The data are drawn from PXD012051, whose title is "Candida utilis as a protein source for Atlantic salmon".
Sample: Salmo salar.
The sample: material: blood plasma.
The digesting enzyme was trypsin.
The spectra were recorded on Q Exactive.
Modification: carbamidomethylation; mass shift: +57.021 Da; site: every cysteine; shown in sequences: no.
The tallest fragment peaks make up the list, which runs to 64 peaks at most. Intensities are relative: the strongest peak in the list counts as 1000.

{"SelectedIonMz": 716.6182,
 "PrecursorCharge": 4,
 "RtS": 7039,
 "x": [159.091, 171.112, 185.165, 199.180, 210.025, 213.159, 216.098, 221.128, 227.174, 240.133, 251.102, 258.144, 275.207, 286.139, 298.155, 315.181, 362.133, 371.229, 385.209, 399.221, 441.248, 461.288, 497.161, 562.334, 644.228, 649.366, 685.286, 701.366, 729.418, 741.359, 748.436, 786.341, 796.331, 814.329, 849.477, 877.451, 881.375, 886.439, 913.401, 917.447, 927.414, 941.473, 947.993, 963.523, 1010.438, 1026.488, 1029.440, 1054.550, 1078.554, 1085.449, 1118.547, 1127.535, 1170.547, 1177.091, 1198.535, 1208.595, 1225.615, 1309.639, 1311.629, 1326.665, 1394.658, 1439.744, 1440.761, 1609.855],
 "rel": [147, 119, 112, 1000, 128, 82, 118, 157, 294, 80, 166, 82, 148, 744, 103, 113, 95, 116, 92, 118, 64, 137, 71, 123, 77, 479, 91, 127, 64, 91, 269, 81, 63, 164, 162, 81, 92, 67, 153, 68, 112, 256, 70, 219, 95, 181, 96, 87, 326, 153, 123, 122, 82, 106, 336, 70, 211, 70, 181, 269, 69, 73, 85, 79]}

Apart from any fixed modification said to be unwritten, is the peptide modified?
None to report.

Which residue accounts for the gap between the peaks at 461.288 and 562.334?
With a residue mass of 101.048, threonine (T) matches the gap of 101.046.

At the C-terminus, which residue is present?
Lysine (K).

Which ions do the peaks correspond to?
{"y2 +KK": 275.21, "y3 +W": 461.29, "y4 +T": 562.33, "y5 +S": 649.37, "y6 +V": 748.44, "y7 +T": 849.48, "y8 +N": 963.52, "y9 +D": 1078.55, "y10 +F": 1225.62, "y11 +T": 1326.67, "y12 +I": 1439.74, "y14 +GL": 1609.86, "y24^3+": 917.45, "b2 +IL": 227.17, "b4 +GD": 399.22, "b12": 1311.63, "y10-NH3": 1208.60, "y11-NH3": 1309.64, "y19-NH3^2+": 1118.55, "a2": 199.18, "a4": 371.23, "internal LG": 171.11, "internal LV-CO": 185.17, "internal LV": 213.16, "internal NT": 216.10, "internal LGD": 286.14, "internal WK": 315.18, "internal GDLV": 385.21, "internal EDDH": 497.16, "immonium W": 159.09}

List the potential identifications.
1) ILGDLVEDDHFGLITFDNTVSTWKK (prob. 99%)

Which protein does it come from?
Inter-alpha-trypsin inhibitor heavy chain H3 isoform X1 (LOC106583443, A0A1S3P657), residues 297 to 321.